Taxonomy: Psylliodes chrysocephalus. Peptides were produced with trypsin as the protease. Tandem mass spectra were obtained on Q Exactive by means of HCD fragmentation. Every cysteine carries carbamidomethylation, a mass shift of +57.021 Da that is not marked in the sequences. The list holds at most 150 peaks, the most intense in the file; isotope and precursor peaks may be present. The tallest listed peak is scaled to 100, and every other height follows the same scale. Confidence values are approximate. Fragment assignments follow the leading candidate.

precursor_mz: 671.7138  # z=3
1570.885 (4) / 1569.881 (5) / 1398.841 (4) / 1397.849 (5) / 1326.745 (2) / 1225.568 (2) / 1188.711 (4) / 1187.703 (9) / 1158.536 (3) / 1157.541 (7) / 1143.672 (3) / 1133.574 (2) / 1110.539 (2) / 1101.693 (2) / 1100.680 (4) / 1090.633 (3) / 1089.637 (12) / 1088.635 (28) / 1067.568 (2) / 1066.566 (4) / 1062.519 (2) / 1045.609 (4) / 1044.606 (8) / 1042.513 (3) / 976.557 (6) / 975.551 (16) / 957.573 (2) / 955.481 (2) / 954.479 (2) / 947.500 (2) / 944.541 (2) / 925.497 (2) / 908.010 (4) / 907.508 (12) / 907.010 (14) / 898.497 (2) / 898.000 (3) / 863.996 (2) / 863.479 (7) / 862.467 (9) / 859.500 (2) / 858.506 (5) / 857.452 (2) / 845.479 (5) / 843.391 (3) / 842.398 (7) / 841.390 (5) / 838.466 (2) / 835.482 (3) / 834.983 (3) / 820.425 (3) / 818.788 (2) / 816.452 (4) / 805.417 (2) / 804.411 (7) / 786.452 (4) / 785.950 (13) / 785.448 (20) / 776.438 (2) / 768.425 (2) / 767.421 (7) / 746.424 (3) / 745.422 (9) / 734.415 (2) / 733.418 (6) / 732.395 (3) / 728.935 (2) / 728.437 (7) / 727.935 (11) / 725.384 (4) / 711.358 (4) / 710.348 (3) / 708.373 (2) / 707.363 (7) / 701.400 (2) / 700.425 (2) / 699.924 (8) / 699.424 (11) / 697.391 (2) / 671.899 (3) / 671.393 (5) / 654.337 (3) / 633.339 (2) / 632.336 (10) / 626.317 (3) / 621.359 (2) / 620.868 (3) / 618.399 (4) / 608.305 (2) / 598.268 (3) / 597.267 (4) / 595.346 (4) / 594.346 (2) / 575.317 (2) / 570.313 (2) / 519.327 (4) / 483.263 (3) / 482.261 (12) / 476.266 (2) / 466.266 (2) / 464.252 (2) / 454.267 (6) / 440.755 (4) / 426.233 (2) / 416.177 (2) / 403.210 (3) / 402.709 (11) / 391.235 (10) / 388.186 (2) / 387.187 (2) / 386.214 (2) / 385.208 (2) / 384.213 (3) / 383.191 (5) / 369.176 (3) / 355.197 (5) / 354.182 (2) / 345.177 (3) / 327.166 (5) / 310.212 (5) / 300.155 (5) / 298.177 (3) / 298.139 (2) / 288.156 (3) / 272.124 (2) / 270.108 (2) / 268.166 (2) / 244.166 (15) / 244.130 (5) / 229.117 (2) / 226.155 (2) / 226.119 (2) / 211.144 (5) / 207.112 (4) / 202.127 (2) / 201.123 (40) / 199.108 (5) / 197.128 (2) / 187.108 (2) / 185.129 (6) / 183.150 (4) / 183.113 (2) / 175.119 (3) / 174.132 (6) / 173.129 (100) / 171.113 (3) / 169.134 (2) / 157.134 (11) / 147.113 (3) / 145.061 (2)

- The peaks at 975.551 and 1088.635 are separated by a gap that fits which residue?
  It works out to 113.084, which fits leucine or isoleucine (L/I) (residue mass 113.084).

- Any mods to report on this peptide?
  Yes, as follows: deamidation on N6.

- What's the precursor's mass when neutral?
  The neutral mass is 2012.120 Da, from (m/z − 1.00728) × 3.

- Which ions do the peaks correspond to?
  {"147.113": "y1", "244.166": "y2", "391.235": "y3", "519.327": "y4", "618.399": "y5", "733.418": "y6", "862.467": "y7", "975.551": "y8", "1088.635": "y9", "1187.703": "y10", "1397.849": "y12", "699.424": "y12++", "727.935": "y13++", "1569.881": "y14", "785.448": "y14++", "834.983": "y15++", "907.010": "y17++", "201.123": "b2", "288.156": "b3", "345.177": "b4", "925.497": "b10", "226.155": "y2-H2O", "776.438": "y14-H2O++", "898.000": "y17-H2O++", "183.113": "b2-H2O", "327.166": "b4-H2O", "426.233": "b5-H2O", "173.129": "a2", "145.061": "int. SG", "183.150": "int. PL-CO", "187.108": "int. VS", "211.144": "int. PL", "226.119": "int. VSG-H2O", "244.130": "int. VSG", "268.166": "int. GPL", "270.108": "int. N(deam)GP", "272.124": "int. GVN(deam)", "310.212": "int. PLV", "369.176": "int. VN(deam)GP", "383.191": "int. N(deam)GPL", "174.132": "a2 isotope", "202.127": "b2 isotope", "699.924": "y12++ isotope", "700.425": "y12++ 2nd isotope", "728.437": "y13++ isotope", "728.935": "y13++ 2nd isotope", "734.415": "y6 isotope", "785.950": "y14++ isotope", "786.452": "y14++ 2nd isotope", "835.482": "y15++ isotope", "898.497": "y17-H2O++ isotope", "907.508": "y17++ isotope", "908.010": "y17++ 2nd isotope", "976.557": "y8 isotope", "1089.637": "y9 isotope", "1090.633": "y9 2nd isotope", "1188.711": "y10 isotope", "1398.841": "y12 isotope", "1570.885": "y14 isotope"}

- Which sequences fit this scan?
  TVSGVN(deam)GPLVILEDVKFPK
Certainty: very strong, 99%
Also possible: n/a